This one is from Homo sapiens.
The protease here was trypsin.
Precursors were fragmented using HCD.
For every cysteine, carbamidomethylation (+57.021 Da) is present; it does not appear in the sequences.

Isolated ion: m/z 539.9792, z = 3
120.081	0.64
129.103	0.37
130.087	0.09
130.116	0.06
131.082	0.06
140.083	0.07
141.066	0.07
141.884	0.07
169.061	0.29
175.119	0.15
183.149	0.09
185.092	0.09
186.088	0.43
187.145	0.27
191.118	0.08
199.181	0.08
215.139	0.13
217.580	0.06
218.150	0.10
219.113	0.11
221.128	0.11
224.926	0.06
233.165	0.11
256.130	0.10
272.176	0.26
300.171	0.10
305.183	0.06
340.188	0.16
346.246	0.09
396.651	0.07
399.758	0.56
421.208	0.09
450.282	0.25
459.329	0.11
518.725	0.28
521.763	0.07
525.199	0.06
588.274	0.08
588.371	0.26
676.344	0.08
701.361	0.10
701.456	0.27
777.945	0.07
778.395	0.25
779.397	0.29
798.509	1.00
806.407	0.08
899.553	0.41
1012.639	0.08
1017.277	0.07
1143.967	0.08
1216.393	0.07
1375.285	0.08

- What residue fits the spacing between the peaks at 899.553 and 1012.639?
  The spacing of 113.086 matches leucine or isoleucine (L/I), whose residue mass is 113.084.

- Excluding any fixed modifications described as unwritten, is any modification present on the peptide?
  No, nothing to report.

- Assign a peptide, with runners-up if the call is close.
  ANTTAFLTPLEIKAK
Probability correct: 99%

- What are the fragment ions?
  218.150 → y2
346.246 → y3
459.329 → y4
588.371 → y5
701.456 → y6
798.509 → y7
399.758 → y7²⁺
899.553 → y8
450.282 → y8²⁺
1012.639 → y9
186.088 → b2
129.103 → y1-H2O
130.087 → y1-NH3
169.061 → b2-NH3
588.274 → b6-H2O
701.361 → b7-H2O
187.145 → int(LT-CO)
191.118 → int(AF-CO)
215.139 → int(LT)
219.113 → int(AF)
340.188 → int(PLE)
421.208 → int(TTAF)
120.081 → Imm-F

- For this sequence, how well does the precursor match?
  Calculated m/z 539.9785 implies an error of +1.2 ppm.

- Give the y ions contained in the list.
  y2, y3, y4, y5, y6, y7, y8 and y9.